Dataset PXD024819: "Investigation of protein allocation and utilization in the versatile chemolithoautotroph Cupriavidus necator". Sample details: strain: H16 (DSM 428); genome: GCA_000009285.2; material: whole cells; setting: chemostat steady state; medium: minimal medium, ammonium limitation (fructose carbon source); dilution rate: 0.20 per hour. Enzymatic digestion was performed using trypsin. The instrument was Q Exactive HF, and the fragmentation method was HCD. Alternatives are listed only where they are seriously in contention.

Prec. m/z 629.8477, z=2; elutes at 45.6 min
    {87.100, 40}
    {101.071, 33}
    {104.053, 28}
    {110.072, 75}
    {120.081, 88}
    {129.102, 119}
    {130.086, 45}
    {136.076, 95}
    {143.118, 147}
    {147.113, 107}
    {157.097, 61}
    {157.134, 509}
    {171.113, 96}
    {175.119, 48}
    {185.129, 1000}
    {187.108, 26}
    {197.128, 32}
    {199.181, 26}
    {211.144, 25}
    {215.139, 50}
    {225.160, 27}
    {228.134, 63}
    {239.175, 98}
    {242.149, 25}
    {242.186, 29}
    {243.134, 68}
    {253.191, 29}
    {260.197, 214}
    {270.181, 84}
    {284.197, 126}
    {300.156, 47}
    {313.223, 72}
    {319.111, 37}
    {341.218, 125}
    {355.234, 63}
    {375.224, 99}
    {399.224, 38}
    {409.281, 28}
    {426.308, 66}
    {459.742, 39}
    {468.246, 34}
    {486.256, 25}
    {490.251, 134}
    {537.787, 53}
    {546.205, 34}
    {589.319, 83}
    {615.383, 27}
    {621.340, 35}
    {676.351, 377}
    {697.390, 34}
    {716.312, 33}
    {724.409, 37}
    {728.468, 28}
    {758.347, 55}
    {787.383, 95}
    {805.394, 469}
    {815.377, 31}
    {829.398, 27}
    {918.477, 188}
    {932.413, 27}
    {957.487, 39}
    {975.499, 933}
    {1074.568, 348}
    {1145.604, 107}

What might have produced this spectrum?
LAVGLESVDDLK, secure

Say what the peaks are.
y1 at 147.113; y2 at 260.197; y3 at 375.224; y4 at 490.251; y5 at 589.319; y6 at 676.351; y7 at 805.394; y8 at 918.477; y8++ at 459.742; y9 at 975.499; y10 at 1074.568; y10++ at 537.787; y11 at 1145.604; b2 at 185.129; b3 at 284.197; b4 at 341.218; y1-H2O at 129.102; y1-NH3 at 130.086; y2-H2O at 242.186; y7-H2O at 787.383; y9-H2O at 957.487; a2 at 157.134; a4 at 313.223; prec-NH3++ at 621.340; int. AV-CO at 143.118; int. VG at 157.097; int. AV at 171.113; int. SV at 187.108; int. LE-CO at 215.139; int. AVG at 228.134; int. LE at 243.134; int. VGL at 270.181; int. GLE at 300.156; int. VGLE at 399.224

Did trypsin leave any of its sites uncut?
No.

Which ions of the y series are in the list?
y1, y2, y3, y4, y5, y6, y7, y8, y9, y10 and y11.